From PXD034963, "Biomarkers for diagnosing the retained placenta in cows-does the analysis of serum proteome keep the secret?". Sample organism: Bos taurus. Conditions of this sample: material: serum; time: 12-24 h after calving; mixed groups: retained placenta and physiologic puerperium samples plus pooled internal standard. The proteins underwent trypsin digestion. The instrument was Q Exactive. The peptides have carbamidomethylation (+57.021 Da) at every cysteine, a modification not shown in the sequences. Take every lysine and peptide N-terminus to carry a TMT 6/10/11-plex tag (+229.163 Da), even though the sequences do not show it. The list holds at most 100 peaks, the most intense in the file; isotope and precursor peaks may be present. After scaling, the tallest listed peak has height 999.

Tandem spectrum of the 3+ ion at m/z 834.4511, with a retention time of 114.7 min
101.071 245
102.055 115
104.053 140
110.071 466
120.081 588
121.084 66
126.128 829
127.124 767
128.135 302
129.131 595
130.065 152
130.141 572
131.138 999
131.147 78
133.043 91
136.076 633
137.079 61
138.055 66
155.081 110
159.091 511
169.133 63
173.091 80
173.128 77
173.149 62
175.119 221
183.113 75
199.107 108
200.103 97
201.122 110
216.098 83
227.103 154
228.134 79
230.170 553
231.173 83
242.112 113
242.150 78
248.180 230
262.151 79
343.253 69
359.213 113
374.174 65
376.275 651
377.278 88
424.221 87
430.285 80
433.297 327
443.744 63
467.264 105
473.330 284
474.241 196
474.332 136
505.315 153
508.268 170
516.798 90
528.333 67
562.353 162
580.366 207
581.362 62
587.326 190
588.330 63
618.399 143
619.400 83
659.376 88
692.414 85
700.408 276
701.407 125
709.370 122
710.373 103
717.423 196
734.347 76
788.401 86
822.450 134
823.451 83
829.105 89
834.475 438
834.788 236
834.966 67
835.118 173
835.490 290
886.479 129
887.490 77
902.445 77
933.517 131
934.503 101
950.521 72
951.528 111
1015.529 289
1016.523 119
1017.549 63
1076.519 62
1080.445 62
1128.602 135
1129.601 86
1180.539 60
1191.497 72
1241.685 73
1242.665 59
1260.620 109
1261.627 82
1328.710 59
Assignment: EDLIWELLSQAQEHFGK [0.99]
Modified residues: only the fixed ones
Molecular formula: C109[13C]8H179N25[15N]2O33
Mass error: -2.1 ppm
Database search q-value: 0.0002
Precursor neutral mass: 2500.331 Da
Fragment matches: 376.275 y1; 433.297 y2; 580.366 y3; 717.423 y4; 359.213 b1; 474.241 b2; 587.326 b3; 700.408 b4; 886.479 b5; 1015.529 b6; 1128.602 b7; 1241.685 b8; 562.353 y3-18; 101.071 Imm-Q; 102.055 Imm-E; 110.071 Imm-H; 120.081 Imm-F; 159.091 Imm-W; 230.170 whole tag; 126.128 tag reporter; 127.124 tag reporter; 128.135 tag reporter; 129.131 tag reporter; 130.141 tag reporter; 131.138 tag reporter; 131.147 tag reporter; 121.084 Imm-F M+1; 231.173 whole tag M+1; 377.278 y1 M+1; 588.330 b3 M+1; 701.407 b4 M+1; 1016.523 b6 M+1; 1129.601 b7 M+1